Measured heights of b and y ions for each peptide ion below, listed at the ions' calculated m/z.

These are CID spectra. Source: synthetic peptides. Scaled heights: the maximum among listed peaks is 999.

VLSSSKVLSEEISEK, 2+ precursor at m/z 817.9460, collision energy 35
276.155 40 y2, 300.192 50 b3, 351.213 40 b7²⁺, 363.187 230 y3, 387.224 20 b4
411.198 60 y7²⁺, 451.271 30 b9²⁺, 467.740 40 y8²⁺, 474.256 60 b5, 476.271 190 y4
515.793 40 b10²⁺, 517.274 10 y9²⁺, 580.314 40 b11²⁺, 581.322 70 y10²⁺, 602.351 260 b6
605.314 250 y5, 624.838 70 y11²⁺, 636.856 20 b12²⁺, 668.354 140 y12²⁺, 680.372 20 b13²⁺
701.419 420 b7, 711.870 999 y13²⁺, 734.357 220 y6, 744.893 140 b14²⁺, 768.412 230 y14²⁺
821.389 170 y7, 901.535 90 b9, 934.473 959 y8, 1030.578 130 b10, 1033.541 979 y9
1159.620 200 b11, 1161.636 280 y10, 1248.668 200 y11, 1272.705 250 b12, 1335.700 90 y12
1359.737 70 b13, 1422.732 260 y13, 1488.779 110 b14

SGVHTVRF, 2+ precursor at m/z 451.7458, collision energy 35
166.086 60 y1, 244.129 30 b3, 322.187 80 y2, 330.185 999 y5²⁺, 369.206 380 b7²⁺
379.719 150 y6²⁺, 381.188 230 b4, 408.230 110 y7²⁺, 421.256 160 y3, 482.236 70 b5
522.303 539 y4, 581.304 10 b6, 659.362 300 y5, 737.405 30 b7

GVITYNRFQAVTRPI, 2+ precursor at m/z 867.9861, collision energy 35
385.256 15 y3, 402.722 15 b7²⁺, 486.303 76 y4, 540.285 15 b9²⁺, 544.322 30 y9²⁺
575.804 30 b10²⁺, 585.372 76 y5, 601.344 15 y10²⁺, 648.335 15 b6, 656.409 106 y6
682.875 30 y11²⁺, 733.399 30 y12²⁺, 753.912 999 b13²⁺, 784.468 76 y7, 789.941 76 y13²⁺
802.439 106 b14²⁺, 804.436 91 b7, 839.475 30 y14²⁺, 931.536 197 y8, 951.505 30 b8
1079.563 76 b9, 1150.600 106 b10, 1249.669 182 b11, 1350.716 61 b12

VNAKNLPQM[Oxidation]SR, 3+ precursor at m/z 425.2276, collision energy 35
175.119 50 y1, 205.097 20 y3²⁺, 214.119 130 b2, 262.151 50 y2, 269.126 20 y4²⁺
285.156 70 b3, 317.652 589 y5²⁺, 320.692 40 b6²⁺, 369.219 80 b7²⁺, 374.195 70 y6²⁺
409.186 270 y3, 413.251 739 b4, 431.216 30 y7²⁺, 433.248 40 b8²⁺, 495.263 200 y8²⁺
506.766 50 b9²⁺, 527.294 50 b5, 530.782 999 y9²⁺, 537.245 400 y4, 550.282 110 b10²⁺
587.803 769 y10²⁺, 634.298 160 y5, 640.378 140 b6, 861.425 10 y7

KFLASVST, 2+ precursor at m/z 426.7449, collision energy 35
207.098 448 y2, 276.171 34 b2, 306.166 138 y3, 367.216 241 b7²⁺, 389.255 276 b3
393.198 310 y4, 460.292 413 b4, 464.235 241 y5, 547.324 310 b5, 577.319 34 y6
646.392 999 b6, 733.424 930 b7

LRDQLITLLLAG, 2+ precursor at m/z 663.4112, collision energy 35
260.160 20 y3, 373.245 20 y4, 477.293 70 b8²⁺, 486.329 10 y5, 513.278 60 b4
533.835 539 b9²⁺, 587.376 50 y6, 590.377 699 b10²⁺, 626.362 999 b5, 739.446 110 b6
840.494 30 b7, 953.578 80 b8, 1066.662 200 b9, 1179.746 20 b10